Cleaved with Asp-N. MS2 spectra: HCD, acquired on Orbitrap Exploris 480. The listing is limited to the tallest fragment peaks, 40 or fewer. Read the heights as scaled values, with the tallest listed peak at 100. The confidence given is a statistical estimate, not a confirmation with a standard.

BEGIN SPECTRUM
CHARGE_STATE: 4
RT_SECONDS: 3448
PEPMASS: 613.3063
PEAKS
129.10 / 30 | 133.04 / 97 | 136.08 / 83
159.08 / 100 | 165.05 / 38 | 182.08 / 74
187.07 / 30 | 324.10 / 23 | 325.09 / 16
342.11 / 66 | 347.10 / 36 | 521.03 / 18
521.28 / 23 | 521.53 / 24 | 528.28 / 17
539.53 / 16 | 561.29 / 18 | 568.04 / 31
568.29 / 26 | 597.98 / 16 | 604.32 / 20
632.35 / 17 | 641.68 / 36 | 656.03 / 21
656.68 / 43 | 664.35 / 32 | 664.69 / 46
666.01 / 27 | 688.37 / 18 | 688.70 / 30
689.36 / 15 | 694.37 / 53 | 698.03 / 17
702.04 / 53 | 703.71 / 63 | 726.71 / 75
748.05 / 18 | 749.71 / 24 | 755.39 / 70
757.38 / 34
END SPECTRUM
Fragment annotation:
- 182.08: y1 +Y
- 342.11: y2 +C(cam)
- 664.35: y15(3+)
- 702.04: y16(3+) +L
- 755.39: y17(3+) +C(cam)
- 187.07: b2 +DA
- 347.10: b3 +C(cam)
- 666.01: b16(3+)
- 703.71: b17(3+) +I
- 324.10: y2-H2O
- 159.08: a2
- 133.04: imm C(cam)
- 136.08: imm Y
- 664.69: y15(3+) 13C
Top hit: DAC(cam)LKGNFRGRRYKC(cam)LIC(cam)Y
How sure: 90%
Elemental formula: C105H168N34O28S3 | Precursor mass error: +1.3 ppm | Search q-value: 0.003 | Order taken from the database: D1-A2, K5-L16